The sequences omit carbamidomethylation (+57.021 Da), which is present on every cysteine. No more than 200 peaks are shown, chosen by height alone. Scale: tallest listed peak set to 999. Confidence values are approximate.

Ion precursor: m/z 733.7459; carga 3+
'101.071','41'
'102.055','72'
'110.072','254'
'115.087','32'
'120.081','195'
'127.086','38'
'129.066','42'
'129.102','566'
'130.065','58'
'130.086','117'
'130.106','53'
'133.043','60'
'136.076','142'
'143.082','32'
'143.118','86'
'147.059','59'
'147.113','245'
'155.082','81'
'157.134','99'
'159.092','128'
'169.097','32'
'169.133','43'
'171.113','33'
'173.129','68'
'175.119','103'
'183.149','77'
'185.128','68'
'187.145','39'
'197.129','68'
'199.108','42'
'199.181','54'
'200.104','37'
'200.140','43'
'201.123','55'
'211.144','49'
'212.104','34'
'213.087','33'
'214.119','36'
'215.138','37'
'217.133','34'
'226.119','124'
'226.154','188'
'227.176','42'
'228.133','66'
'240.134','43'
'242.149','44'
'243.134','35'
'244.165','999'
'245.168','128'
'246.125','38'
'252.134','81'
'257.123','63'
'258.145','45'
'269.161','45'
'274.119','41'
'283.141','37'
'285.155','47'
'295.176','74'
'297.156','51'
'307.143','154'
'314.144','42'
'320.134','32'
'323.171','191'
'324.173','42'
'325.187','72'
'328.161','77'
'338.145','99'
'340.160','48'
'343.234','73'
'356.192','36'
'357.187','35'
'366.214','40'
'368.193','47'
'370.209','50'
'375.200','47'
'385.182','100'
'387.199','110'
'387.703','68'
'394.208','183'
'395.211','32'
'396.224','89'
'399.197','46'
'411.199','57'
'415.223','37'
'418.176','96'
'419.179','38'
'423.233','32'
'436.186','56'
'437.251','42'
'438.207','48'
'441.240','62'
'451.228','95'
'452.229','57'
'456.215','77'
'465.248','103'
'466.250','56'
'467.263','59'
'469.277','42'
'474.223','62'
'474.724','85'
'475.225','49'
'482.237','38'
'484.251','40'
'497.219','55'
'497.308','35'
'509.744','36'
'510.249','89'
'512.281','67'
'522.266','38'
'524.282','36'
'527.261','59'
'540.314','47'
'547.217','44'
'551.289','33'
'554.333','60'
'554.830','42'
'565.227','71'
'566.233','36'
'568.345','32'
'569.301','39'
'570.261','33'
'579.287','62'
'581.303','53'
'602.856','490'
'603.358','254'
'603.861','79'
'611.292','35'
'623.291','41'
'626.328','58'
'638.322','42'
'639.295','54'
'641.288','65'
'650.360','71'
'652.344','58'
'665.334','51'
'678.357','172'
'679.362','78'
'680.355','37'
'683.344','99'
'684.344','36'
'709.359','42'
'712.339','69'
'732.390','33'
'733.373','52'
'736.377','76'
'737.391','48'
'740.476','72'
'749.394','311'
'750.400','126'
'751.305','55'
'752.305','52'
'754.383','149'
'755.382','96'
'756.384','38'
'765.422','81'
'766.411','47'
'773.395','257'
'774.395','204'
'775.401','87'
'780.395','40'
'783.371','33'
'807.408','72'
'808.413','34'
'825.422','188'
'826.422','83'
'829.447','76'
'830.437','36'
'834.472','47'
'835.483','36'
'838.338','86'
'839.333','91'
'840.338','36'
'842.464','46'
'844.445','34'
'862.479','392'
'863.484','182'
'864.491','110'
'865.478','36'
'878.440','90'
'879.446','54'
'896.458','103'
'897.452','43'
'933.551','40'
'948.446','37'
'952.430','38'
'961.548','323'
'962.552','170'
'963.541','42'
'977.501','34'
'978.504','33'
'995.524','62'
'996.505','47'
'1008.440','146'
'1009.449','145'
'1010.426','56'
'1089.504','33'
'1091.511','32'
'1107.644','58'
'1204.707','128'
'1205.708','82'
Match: ALGGAAAGGGAAAVPPGAAAGGVALVPK
Estimated confidence: high, 99%
Theoretical neutral mass: 2198.2172 Da
Precursor mass error: -0.6 ppm
Matched intensity: 40%
Backbone bonds with an ion: 17 of 27
Neutral mass: 2198.216 Da
Stretches of unproven order: A1-L2, G4-A5, P16-A20, G21-L25
Peak labels:
y2 244.165
y1-H2O 129.102
y14++ 602.856
y14++ isotope 603.358
y1 147.113
internal PPGA 323.171
y2-H2O 226.154
b12 825.422
internal PPGAA 394.208
b11 754.383
y14 1204.707
y2 isotope 245.168
internal PGA 226.119
y1-NH3 130.086
b13 896.458
internal PPGAAA 465.248
a2 157.134
b10 683.344
b11 isotope 755.382
b13-H2O 878.440
b12 isotope 826.422
y14 isotope 1205.708
internal PPG 252.134
y14++ 2nd isotope 603.861
b11-H2O 736.377
y3 343.234
y8 740.476
b12-H2O 807.408
b2 185.128
b7 512.281
internal LGG 228.133
internal GGAA 257.123
b14 995.524
b6 441.240
y13++ 554.333
y13 1107.644
b9 626.328
internal PPGAAA isotope 466.250
b13-H2O isotope 879.446
y1-H2O isotope 130.106
b10-H2O 665.334
internal PGAA 297.156
b5 370.209
internal AGGV 285.155
internal PGAAA 368.193
b3 242.149
internal PPGA isotope 324.173
y13++ isotope 554.830
b8 569.301
b11 2nd isotope 756.384
internal GAA 200.104
internal AAA 214.119
b10 isotope 684.344
b12-H2O isotope 808.413
b8-H2O 551.289
b6-H2O 423.233
internal PPGAA isotope 395.211

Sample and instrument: Source species: Homo sapiens. Breast tumor biopsy proteomes were interpreted against reference proteome profiles of primary mammary fibroblasts (quiescent, TGFβ- or IL-1β-treated) and of a breast carcinoma cell line. This dataset holds the reference profile of untreated ZR-75-1 breast cancer cells, cytoplasmic fraction, analysed by label-free shotgun proteomics. Sample details: strain: ZR-75-1; material: cultured breast cancer cells; health: breast carcinoma cell line; method: label-free LC-MS/MS, Q Exactive. Proteins were proteolysed with trypsin. The peptide ions were fragmented by HCD.